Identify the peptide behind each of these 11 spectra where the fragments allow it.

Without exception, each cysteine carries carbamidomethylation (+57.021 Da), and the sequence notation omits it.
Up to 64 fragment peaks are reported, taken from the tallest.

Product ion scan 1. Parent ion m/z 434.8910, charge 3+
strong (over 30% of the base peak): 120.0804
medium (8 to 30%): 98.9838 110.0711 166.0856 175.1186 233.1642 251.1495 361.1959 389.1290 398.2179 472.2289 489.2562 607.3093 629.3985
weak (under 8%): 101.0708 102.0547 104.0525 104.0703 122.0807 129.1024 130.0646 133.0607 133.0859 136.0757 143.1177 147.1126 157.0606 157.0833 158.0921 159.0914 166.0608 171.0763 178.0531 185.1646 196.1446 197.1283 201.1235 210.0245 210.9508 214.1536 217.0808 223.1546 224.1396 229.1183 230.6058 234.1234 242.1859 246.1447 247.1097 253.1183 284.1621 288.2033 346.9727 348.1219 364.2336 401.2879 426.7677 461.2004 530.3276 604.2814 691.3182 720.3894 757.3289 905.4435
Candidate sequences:
- FLHLTSDQWR (confidence 99%)
Error: -0.4 ppm | Neutral mass: 1301.651 Da | Termini: one end was not made by the enzyme | Stretches of unproven order: F1-H3, L4-T5
Peak identities:
120.0804  Imm-F
175.1186  y1
251.1495  internal-LH
110.0711  Imm-H
472.2289  y3-NH3
361.1959  y2
398.2179  b3
233.1642  a2
489.2562  y3
159.0914  Imm-W
158.0921  y1-NH3
223.1546  internal-LH-CO
101.0708  Imm-Q
691.3182  y5
604.2814  y4
364.2336  internal-LHL
905.4435  y7

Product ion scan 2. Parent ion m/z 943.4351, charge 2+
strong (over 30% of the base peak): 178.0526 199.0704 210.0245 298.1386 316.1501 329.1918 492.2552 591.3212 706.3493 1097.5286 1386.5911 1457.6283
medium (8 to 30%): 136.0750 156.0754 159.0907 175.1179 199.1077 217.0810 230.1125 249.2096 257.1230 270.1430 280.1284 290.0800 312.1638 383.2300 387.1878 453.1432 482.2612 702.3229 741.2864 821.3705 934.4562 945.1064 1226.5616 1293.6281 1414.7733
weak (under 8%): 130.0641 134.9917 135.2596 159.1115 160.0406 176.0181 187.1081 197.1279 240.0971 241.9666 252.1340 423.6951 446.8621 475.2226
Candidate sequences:
- ESVIACEYLDDVYPGR (confidence 99%)
Error: -0.4 ppm | From protein: Glutathione S-transferase omega-2 (Gsto2, Q8K2Q2) | Position in protein: 85-100 | Neutral mass: 1884.856 Da | Termini: one end was not made by the enzyme | Stretches of unproven order: E1-S2, P14-G15
Peak identities:
329.1918  y3
1457.6283  y12
298.1386  b3-H2O
591.3212  y5
492.2552  y4
199.0704  b2-H2O
1386.5911  y11
706.3493  y6
1097.5286  y9
316.1501  b3
175.1179  y1
1226.5616  y10
934.4562  y8
821.3705  y7
217.0810  b2
312.1638  y3-NH3
136.0750  Imm-Y
482.2612  b5-H2O
290.0800  internal-CE
453.1432  internal-CEY
187.1081  internal-SV
475.2226  y4-NH3
159.1115  internal-SV-CO

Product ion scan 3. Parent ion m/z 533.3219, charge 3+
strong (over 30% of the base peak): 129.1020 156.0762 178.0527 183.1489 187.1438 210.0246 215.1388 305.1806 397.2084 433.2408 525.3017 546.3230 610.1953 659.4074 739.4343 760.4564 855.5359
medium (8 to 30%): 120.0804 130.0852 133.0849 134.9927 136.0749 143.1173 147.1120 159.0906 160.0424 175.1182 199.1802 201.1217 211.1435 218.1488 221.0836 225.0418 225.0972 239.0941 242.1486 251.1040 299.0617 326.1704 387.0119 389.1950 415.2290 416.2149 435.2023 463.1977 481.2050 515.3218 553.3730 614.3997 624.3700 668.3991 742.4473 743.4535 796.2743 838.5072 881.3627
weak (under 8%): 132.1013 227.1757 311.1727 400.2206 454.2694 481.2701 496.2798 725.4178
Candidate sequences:
- TIKPLDAVTIIQSAK (confidence 99%)
Error: -0.7 ppm | From protein: Transketolase-like protein 2 (Tktl2, Q9D4D4) | Position in protein: 541-555 | Neutral mass: 1596.944 Da | Termini: one end was not made by the enzyme | Stretches of unproven order: T1-I2, K3-L5
Peak identities:
187.1438  a2
546.3230  y5
760.4564  y7
129.1020  y1-H2O
739.4343  b7
659.4074  y6
305.1806  y3
215.1388  b2
433.2408  y4
397.2084  internal-PLDA
326.1704  internal-PLD
416.2149  y4-NH3
147.1120  y1
668.3991  b6
218.1488  y2
415.2290  y4-H2O
742.4473  y7-H2O
838.5072  b8
130.0852  y1-NH3
201.1217  y2-NH3
553.3730  b5
496.2798  internal-PLDAV
400.2206  internal-IQSA

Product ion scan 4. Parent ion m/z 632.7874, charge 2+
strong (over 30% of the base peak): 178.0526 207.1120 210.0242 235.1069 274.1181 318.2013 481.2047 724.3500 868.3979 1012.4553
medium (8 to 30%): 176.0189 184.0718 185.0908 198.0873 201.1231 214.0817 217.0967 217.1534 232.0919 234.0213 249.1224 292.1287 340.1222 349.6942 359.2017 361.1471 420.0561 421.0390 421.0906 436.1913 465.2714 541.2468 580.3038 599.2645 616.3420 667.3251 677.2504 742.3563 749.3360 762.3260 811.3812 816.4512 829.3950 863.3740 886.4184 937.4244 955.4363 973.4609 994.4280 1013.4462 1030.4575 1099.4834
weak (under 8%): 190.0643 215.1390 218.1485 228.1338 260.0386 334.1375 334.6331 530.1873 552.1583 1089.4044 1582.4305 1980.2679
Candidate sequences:
- FSGSGSATSYSLT (confidence 80%)
Neutral mass: 1263.560 Da
Peak identities:
207.1120  a2
1012.4553  y11-H2O
868.3979  y9-H2O
235.1069  b2
724.3500  y7-H2O
274.1181  b3-H2O
886.4184  y9
217.0967  b2-H2O
1030.4575  y11
1099.4834  y12-H2O
811.3812  y8-H2O
955.4363  y10-H2O
742.3563  y7
232.0919  internal-SGS
361.1471  b4-H2O
829.3950  y8
292.1287  b3
201.1231  internal-SL
214.0817  internal-SGS-H2O
973.4609  y10
436.1913  b5
215.1390  y2-H2O

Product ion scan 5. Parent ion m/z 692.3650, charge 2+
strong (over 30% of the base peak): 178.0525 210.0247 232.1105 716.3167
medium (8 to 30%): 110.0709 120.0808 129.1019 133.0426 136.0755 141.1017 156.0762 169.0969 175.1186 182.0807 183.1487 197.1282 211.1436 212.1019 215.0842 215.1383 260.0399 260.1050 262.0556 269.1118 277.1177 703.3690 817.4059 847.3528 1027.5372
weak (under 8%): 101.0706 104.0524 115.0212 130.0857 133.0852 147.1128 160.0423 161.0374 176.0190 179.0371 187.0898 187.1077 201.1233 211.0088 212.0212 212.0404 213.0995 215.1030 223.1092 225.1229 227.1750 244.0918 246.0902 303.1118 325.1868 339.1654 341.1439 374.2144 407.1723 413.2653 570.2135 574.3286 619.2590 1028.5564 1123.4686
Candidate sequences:
- EINPLNETVAQR (confidence 90%)
Error: +0.0 ppm | From protein: Intermembrane lipid transfer protein VPS13A (Vps13a, Q5H8C4) | Position in protein: 568-579 | Neutral mass: 1382.715 Da | Termini: one end was not made by the enzyme | Stretches of unproven order: E1-N3, P4-L5, T8-V9, A10-Q11
Peak identities:
817.4059  y7
1027.5372  y9
215.1383  a2
175.1186  y1
703.3690  y6
374.2144  y3
339.1654  b3-H2O
574.3286  y5
225.1229  b2-H2O
101.0706  Imm-Q

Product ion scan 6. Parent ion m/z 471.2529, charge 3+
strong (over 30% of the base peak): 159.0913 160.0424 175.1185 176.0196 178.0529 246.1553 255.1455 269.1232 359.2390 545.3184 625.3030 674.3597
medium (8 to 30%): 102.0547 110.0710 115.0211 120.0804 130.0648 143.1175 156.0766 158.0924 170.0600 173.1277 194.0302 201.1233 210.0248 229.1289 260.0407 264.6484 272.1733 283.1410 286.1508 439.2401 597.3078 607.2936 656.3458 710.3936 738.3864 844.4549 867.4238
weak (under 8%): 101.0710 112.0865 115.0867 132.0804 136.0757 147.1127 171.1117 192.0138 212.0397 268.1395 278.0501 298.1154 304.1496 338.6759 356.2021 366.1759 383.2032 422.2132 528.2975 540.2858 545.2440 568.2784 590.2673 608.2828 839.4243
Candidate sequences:
- Q(+0.98)RPGQGLEWIAR (confidence 98%)
Error: +0.1 ppm | Neutral mass: 1410.737 Da | Stretches of unproven order: Q1-R2, G4-Q5
Peak identities:
545.3184  y4
625.3030  b6
674.3597  y5
175.1185  y1
246.1553  y2
359.2390  y3
269.1232  b2-NH3
159.0913  Imm-W
597.3078  a6
102.0547  a1
710.3936  a7
656.3458  y5-H2O
229.1289  y2-NH3
738.3864  b7
286.1508  b2
143.1175  internal-GL-CO
439.2401  internal-RPGQ
607.2936  b6-H2O
158.0924  y1-NH3
867.4238  b8
283.1410  internal-PGQ
264.6484  y4-NH3²⁺
268.1395  b2-H2O
568.2784  b5
304.1496  b6-H2O²⁺
540.2858  a5
171.1117  internal-GL
422.2132  b4-H2O
101.0710  Imm-Q
608.2828  b6-NH3
366.1759  b3-NH3
112.0865  Imm-R-NH3
383.2032  b3

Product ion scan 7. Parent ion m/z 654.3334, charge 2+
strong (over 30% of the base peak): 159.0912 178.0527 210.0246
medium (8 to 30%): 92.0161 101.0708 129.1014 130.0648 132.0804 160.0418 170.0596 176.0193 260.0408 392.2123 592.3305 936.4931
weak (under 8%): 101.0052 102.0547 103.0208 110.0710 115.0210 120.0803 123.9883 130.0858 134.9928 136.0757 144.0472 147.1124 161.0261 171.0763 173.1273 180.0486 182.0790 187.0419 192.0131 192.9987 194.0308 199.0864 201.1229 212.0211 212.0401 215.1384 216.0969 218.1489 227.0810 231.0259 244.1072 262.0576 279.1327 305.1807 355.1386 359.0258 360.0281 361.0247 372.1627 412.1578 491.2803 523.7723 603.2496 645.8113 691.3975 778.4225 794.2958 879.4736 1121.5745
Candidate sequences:
- WGQGTSVTVSSAK (confidence 99%)
Error: +0.4 ppm | Neutral mass: 1306.652 Da | Termini: one end was not made by the enzyme | Stretches of unproven order: none
Peak identities:
159.0912  Imm-W
592.3305  y6
392.2123  y4
101.0708  Imm-Q
936.4931  y10
129.1014  y1-H2O
244.1072  b2
147.1124  y1
778.4225  y8
355.1386  b3-NH3
491.2803  y5
523.7723  y11-H2O²⁺
201.1229  y2-NH3
218.1489  y2
691.3975  y7
1121.5745  y12
879.4736  y9
305.1807  y3
372.1627  b3
130.0858  y1-NH3
412.1578  b4-NH3
645.8113  precursor-NH3²⁺

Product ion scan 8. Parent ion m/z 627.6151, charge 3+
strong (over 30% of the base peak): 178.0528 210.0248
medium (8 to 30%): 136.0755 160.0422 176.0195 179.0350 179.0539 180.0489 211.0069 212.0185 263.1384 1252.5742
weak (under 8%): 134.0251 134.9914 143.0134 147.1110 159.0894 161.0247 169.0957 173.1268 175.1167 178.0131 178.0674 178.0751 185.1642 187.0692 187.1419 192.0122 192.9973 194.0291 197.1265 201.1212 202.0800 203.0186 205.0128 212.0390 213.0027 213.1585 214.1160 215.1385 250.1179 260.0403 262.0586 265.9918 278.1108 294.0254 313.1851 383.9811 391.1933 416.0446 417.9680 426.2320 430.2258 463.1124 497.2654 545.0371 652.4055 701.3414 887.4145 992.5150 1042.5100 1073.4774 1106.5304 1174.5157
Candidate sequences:
- VNNDTYTGEWFNHQR (confidence 80%)
Neutral mass: 1879.823 Da
Peak identities:
136.0755  Imm-Y
1174.5157  y9
887.4145  y6
1073.4774  y8
175.1167  y1
701.3414  y5
214.1160  b2
159.0894  Imm-W

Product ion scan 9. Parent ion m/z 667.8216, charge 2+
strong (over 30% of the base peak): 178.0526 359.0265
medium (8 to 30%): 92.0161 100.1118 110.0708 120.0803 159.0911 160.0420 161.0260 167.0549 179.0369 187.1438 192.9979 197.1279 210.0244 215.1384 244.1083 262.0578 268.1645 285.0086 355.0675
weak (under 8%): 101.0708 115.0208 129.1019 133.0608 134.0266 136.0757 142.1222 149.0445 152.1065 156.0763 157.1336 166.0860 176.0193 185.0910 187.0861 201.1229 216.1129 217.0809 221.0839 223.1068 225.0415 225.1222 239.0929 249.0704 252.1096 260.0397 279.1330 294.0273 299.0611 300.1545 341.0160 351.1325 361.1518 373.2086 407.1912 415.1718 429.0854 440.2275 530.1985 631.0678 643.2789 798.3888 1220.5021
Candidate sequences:
- LTALDYHNPSGF (confidence 55%)
Neutral mass: 1333.629 Da
Peak identities:
120.0803  Imm-F
197.1279  b2-H2O
187.1438  a2
215.1384  b2
268.1645  b3-H2O
110.0708  Imm-H
136.0757  Imm-Y
166.0860  y1
407.1912  y4
223.1068  y2

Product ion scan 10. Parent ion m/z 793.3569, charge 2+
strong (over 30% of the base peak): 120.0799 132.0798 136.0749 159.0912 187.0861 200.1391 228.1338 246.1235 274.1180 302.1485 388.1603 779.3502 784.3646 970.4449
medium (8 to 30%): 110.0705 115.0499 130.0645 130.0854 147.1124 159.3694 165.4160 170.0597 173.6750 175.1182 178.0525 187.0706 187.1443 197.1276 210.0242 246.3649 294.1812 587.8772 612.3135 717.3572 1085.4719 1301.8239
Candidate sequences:
- SWNLDWGDNGFFK (confidence 99%)
Error: -0.3 ppm | From protein: Cathepsin B (Ctsb, P10605) | Position in protein: 299-311 | Neutral mass: 1584.699 Da | Termini: one end was not made by the enzyme | Stretches of unproven order: S1-W2, G7-D8, N9-F11
Peak identities:
274.1180  b2
246.1235  a2
784.3646  y7
970.4449  y8
120.0799  Imm-F
200.1391  internal-NL-CO
388.1603  b3
228.1338  internal-NL
159.0912  Imm-W
147.1124  y1
294.1812  y2
1085.4719  y9
612.3135  y5
130.0854  y1-NH3

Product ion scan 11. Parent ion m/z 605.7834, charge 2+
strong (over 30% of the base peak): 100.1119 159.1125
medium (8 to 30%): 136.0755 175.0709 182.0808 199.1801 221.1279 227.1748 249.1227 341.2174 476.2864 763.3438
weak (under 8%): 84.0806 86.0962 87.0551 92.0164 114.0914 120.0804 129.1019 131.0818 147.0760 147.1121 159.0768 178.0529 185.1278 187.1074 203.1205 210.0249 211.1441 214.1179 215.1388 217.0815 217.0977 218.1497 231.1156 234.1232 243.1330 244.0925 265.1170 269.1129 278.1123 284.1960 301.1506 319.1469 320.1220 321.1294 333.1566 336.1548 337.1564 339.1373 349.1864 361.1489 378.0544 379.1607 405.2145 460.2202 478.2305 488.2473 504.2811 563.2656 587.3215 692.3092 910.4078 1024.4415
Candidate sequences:
- SVNFAESEEAK (confidence 95%)
Error: +0.7 ppm | Neutral mass: 1209.552 Da | Termini: one end was not made by the enzyme | Stretches of unproven order: S1-V2, S7-E9
Peak identities:
159.1125  a2
763.3438  y7
187.1074  b2
87.0551  Imm-N
120.0804  Imm-F
301.1506  b3
692.3092  y6
218.1497  y2
563.2656  y5
129.1019  y1-H2O
147.1121  y1
910.4078  y8
84.0806  Imm-K-NH3

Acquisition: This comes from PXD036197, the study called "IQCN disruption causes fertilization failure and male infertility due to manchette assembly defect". The specimen is from Mus musculus. Protease used: trypsin. Spectra from Q Exactive HF. Multiply charged fragments may be listed at their singly charged m/z, since the data were charge-deconvoluted.